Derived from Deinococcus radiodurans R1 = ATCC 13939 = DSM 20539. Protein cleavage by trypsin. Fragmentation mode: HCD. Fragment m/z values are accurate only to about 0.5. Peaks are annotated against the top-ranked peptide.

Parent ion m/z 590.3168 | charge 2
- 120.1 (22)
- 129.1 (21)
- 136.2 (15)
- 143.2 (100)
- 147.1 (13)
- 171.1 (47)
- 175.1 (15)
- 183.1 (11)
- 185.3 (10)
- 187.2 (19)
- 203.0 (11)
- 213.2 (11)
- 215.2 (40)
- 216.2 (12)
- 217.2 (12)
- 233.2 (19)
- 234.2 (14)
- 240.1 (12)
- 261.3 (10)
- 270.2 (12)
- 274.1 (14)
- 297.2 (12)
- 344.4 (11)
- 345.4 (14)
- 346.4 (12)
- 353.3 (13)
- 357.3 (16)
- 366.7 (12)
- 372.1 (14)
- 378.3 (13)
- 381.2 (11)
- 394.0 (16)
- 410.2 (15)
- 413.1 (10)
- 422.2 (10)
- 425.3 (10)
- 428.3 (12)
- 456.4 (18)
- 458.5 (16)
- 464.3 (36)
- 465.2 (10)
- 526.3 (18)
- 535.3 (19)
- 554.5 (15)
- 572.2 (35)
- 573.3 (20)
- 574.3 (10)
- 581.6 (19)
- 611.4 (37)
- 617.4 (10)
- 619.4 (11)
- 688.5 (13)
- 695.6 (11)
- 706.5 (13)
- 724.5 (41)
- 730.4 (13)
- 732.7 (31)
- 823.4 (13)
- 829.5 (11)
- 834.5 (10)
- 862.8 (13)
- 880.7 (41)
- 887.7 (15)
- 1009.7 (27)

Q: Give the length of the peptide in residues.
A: Residues: 11.

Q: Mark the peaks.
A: F immonium 120.1, a2 143.2, y1 147.1, b2 171.1, b4 357.3, b5 456.4, y4 464.3, y4 M+1 465.2, parent-H2O^2 581.6, y5 611.4, y6-H2O 706.5, y6 724.5, y7 823.4, y8 880.7, y9 1009.7

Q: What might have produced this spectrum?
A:
#1 GLEGVLFTESK (0.99)

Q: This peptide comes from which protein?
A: Citrate synthase (gltA, Q9RWB2), residues 7 to 17.

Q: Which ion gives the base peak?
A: The signal at m/z 143.2 corresponds to a2, namely the first 2 residues (GL), charge 1+, minus CO.